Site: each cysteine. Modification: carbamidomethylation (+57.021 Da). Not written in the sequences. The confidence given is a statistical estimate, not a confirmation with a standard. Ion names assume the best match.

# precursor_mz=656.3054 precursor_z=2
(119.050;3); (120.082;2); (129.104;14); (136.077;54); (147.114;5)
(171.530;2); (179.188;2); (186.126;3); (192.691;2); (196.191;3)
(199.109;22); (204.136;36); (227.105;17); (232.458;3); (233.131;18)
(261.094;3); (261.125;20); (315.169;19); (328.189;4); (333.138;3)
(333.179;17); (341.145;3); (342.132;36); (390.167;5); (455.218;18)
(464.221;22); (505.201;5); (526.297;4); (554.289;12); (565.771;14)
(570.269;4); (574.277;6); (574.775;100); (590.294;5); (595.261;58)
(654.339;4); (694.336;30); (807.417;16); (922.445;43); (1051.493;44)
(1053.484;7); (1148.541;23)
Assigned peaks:
| m/z | ion |
|---|---|
| 129.104 | y1-H2O |
| 136.077 | Imm-Y |
| 147.114 | y1 |
| 186.126 | y2-H2O |
| 199.109 | internal-PQ(+0.98)-CO |
| 204.136 | y2 |
| 227.105 | internal-PQ(+0.98) |
| 233.131 | a2 |
| 261.094 | internal-ME |
| 261.125 | b2 |
| 315.169 | y3-H2O |
| 328.189 | internal-DLV |
| 333.179 | y3 |
| 342.132 | internal-PQ(+0.98)D |
| 390.167 | b3 |
| 455.218 | internal-PQ(+0.98)DL |
| 464.221 | y4 |
| 505.201 | b4 |
| 554.289 | internal-PQ(+0.98)DLV |
| 565.771 | y10-H2O++ |
| 574.775 | y10++ |
| 595.261 | y5 |
| 694.336 | y6 |
| 807.417 | y7 |
| 922.445 | y8 |
| 1051.493 | y9 |
| 1148.541 | y10 |
Rank 1: YPQ(+0.98)DLVMMEGK [99%]
Modified residues: deamidation on Q3
Elemental formula: C57H90N12O19S2
Theoretical neutral mass: 1310.5887 Da
Share of listed intensity explained: 93%
Species: Homo sapiens
Precursor neutral mass: 1310.596 Da

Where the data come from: Organism(s): Homo sapiens. Proteolysis: trypsin. The fragments were produced by HCD.